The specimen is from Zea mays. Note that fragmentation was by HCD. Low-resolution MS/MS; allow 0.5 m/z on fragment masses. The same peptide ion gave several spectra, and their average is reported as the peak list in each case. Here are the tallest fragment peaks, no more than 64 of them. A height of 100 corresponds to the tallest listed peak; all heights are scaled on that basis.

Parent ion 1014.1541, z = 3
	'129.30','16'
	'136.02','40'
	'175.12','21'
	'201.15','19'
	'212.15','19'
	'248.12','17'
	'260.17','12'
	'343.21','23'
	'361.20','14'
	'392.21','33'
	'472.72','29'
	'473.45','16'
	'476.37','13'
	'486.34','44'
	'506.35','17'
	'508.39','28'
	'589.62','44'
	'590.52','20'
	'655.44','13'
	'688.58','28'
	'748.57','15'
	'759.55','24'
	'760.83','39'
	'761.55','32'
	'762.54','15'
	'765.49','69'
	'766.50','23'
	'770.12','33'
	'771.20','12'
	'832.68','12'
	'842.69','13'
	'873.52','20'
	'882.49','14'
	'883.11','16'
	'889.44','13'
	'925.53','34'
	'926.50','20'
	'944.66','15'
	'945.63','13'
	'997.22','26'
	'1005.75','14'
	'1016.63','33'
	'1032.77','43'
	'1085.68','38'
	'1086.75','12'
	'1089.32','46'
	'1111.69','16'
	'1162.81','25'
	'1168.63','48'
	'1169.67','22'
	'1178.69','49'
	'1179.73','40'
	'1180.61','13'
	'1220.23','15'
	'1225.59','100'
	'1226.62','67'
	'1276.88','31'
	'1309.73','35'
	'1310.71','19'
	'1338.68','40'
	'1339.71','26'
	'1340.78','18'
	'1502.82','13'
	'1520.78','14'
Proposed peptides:
- HGPLAIGINAAYMQ[+0.9840]TYIGGVSC[+57.0215]PYIC[+57.0215]GR | 90%
- HGPLAIGIN[+0.9840]AAYMQTYIGGVSC[+57.0215]PYIC[+57.0215]GR | 5%
The fragments leave the site open.
Modifications: deamidation on Q14, carbamidomethylation on C22 and carbamidomethylation on C26
Matched intensity: 46%
Bonds covered: 15 of 27
Protein match: Cysteine proteinase 1 (CCP1, Q10716)
Protein's organism: Zea mays
Peak labels under the best match:
	'129.30','16' ?
	'136.02','40' imm Y
	'175.12','21' y(1)
	'201.15','19' ?
	'212.15','19' ?
	'248.12','17' ?
	'260.17','12' ?
	'343.21','23' ?
	'361.20','14' ?
	'392.21','33' y(3)
	'472.72','29' ?
	'473.45','16' ?
	'476.37','13' b(5)
	'486.34','44' ?
	'506.35','17' ?
	'508.39','28' b(11)(2+)
	'589.62','44' ?
	'590.52','20' ?
	'655.44','13' b(13)(2+)
	'688.58','28' ?
	'748.57','15' ?
	'759.55','24' b(8)
	'760.83','39' ?
	'761.55','32' b(15)-H2O(2+)
	'762.54','15' ?
	'765.49','69' y(6)
	'766.50','23' y(6)+i
	'770.12','33' ?
	'771.20','12' ?
	'832.68','12' ?
	'842.69','13' ?
	'873.52','20' b(9)
	'882.49','14' ?
	'883.11','16' ?
	'889.44','13' ?
	'925.53','34' y(7)
	'926.50','20' y(7)+i
	'944.66','15' b(10)
	'945.63','13' ?
	'997.22','26' ?
	'1005.75','14' ?
	'1016.63','33' ?
	'1032.77','43' ?
	'1085.68','38' ?
	'1086.75','12' ?
	'1089.32','46' ?
	'1111.69','16' y(9)
	'1162.81','25' ?
	'1168.63','48' y(10)
	'1169.67','22' y(10)+i
	'1178.69','49' b(12)
	'1179.73','40' b(12)+i
	'1180.61','13' ?
	'1220.23','15' ?
	'1225.59','100' y(11)
	'1226.62','67' ?
	'1276.88','31' ?
	'1309.73','35' b(13)
	'1310.71','19' b(13)+i
	'1338.68','40' y(12)
	'1339.71','26' y(12)+i
	'1340.78','18' ?
	'1502.82','13' ?
	'1520.78','14' ?